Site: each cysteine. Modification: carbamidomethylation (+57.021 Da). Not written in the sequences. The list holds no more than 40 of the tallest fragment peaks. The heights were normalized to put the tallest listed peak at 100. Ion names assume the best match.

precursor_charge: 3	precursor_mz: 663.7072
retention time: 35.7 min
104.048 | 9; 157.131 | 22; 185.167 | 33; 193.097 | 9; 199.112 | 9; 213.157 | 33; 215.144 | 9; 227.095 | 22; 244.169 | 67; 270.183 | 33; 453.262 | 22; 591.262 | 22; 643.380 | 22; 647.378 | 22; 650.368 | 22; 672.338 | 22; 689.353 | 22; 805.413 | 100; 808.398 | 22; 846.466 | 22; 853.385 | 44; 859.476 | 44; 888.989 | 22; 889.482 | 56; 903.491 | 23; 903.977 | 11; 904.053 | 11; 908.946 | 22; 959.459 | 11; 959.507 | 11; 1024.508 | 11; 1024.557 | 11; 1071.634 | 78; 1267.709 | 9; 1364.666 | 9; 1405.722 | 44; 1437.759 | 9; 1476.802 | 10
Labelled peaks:
m/z 244.169: y2
m/z 805.413: y7
m/z 888.989: y16^2+
m/z 213.157: b2
m/z 270.183: b3
m/z 1071.634: b10
m/z 643.380: b12^2+
m/z 185.167: a2
Call: VIGLNKFEGLLTLTMDPK
Estimated confidence: 90%
Theoretical neutral mass: 1988.1016 Da
Precursor error: -0.9 ppm
Intensity explained: 39%
Bonds covered: 6 of 17
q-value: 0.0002
Precursor neutral mass: 1988.100 Da
Order not shown by the fragments: V1-I2, L4-L10, L13-D16, P17-K18

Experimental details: Schwanniomyces etchellsii was grown in freshwater-based (YPD) or seawater-based (SW-YPD) medium and sampled at different growth stages. Proteomes were compared to find molecular features behind its halotolerance. Sample conditions: organism: Schwanniomyces etchellsii; strain: CECT 11406; material: yeast cells. Protein digestion was performed with trypsin. Mass spectrometer used: TripleTOF 6600+.